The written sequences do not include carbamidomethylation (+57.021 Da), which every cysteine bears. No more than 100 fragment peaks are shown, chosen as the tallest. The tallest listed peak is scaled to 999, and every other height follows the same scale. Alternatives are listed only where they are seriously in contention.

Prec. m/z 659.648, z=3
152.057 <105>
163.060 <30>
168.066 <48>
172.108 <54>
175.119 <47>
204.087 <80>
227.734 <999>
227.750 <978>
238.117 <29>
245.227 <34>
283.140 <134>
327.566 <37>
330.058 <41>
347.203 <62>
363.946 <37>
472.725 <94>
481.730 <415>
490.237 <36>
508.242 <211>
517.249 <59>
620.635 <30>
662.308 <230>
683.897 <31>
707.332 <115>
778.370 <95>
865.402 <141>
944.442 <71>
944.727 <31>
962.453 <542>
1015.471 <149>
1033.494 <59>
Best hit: SSKGSSQPGQAPSAGTSDTAR [very likely]
Calculated monoisotopic mass: 1975.9195 Da | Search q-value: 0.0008 | Neutral mass: 1975.922 Da | Residues the ladder does not order: S1-Q7, P8-Q10, G15-D18, T19-A20
Explained peaks:
175.119	y1
347.203	y3
707.332	y7
778.370	y8
865.402	y9
962.453	y10
481.730	y10^2+
1033.494	y11
517.249	y11^2+
662.308	b7
944.442	b10
472.725	b10^2+
1015.471	b11
508.242	b11^2+
283.140	int. QPG

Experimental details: The sample was digested using trypsin. Fragmentation by HCD.